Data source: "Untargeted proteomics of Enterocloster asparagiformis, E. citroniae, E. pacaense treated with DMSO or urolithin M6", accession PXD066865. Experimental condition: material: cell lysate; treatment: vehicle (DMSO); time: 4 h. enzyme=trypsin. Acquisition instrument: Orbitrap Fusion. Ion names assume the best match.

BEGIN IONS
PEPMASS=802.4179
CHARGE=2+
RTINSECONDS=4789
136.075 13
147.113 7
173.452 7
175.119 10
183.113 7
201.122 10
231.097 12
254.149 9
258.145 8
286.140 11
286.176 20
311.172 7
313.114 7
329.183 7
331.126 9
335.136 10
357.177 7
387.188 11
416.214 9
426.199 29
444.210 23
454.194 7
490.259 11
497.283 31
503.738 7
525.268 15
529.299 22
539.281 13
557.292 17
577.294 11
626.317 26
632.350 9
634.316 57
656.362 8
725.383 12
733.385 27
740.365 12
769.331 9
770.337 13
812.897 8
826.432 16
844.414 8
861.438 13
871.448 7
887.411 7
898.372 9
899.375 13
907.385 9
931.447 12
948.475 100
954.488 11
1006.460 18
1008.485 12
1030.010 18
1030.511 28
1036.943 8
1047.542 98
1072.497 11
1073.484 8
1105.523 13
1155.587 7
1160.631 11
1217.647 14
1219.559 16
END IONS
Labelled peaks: 147.113: y1 | 490.259: y4 | 577.294: y5 | 634.316: y6 | 733.385: y7 | 861.438: y8 | 948.475: y9 | 1047.542: y10 | 1160.631: y11 | 1217.647: y12 | 201.122: b2 | 387.188: b4 | 444.210: b5 | 557.292: b6 | 656.362: b7 | 871.448: b9 | 258.145: y2-NH3 | 844.414: y8-NH3 | 931.447: y9-NH3 | 1030.511: y10-NH3 | 183.113: b2-H2O | 254.149: b3-H2O | 426.199: b5-H2O | 539.281: b6-H2O | 725.383: b8-H2O | 416.214: a5 | 529.299: a6 | 286.140: int DGI | 331.126: int SADG | 357.177: int ADGI
Interpretation: LSADGIVSQVGSTNQK [99%]
Chemical formula: C66H114N20O26
Monoisotopic mass: 1602.8213 Da
Share of listed intensity explained: 60%
Cleavages seen: 11 of 15
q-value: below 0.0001
Measured neutral mass: 1602.821 Da
Order not shown by the fragments: L1-S2, A3-D4, T13-Q15